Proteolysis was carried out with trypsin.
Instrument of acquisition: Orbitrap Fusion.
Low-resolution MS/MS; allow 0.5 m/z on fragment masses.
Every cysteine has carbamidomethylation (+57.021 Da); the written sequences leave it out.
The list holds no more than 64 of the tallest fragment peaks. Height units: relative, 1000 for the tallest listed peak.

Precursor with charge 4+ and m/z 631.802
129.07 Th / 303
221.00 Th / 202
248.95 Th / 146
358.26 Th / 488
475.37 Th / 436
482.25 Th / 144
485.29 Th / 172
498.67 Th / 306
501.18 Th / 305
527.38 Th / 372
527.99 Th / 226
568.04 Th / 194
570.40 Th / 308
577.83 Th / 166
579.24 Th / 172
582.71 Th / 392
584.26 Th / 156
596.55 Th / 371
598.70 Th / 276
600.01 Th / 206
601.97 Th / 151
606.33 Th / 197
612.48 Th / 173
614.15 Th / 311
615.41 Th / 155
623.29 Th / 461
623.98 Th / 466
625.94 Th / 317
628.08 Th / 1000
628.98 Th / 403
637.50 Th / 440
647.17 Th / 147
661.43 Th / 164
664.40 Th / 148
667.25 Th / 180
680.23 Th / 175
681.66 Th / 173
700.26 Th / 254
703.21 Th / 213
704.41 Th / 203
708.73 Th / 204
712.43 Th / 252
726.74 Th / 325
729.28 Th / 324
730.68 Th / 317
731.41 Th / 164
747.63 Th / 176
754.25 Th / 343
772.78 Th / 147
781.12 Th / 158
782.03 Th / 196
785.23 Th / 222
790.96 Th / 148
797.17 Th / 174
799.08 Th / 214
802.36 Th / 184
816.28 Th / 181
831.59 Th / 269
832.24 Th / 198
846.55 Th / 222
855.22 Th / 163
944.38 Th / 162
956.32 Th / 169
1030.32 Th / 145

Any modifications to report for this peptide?
No, none to report.

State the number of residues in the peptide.
21 amino acid residues.

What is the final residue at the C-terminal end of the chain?
Arginine (R).

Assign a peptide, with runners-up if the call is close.
SSNHNQIHHHPYQQSDLQTPR (prob. 0.99)

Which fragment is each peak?
596.55  b10(2+)
726.74  b12(2+)
729.28  y6
614.15  y5
570.40  b14(3+)
501.18  y4
816.28  y7
667.25  y11(2+)
956.32  b16(2+)
855.22  b14(2+)
944.38  y8
781.12  b7
790.96  b13(2+)

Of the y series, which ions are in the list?
y4, y5, y6, y7, y8 and y11.

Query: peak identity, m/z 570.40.
The peak at m/z 570.40 comes from b14(3+), that is, the first 14 residues (SSNHNQIHHHPYQQ), charge 3+.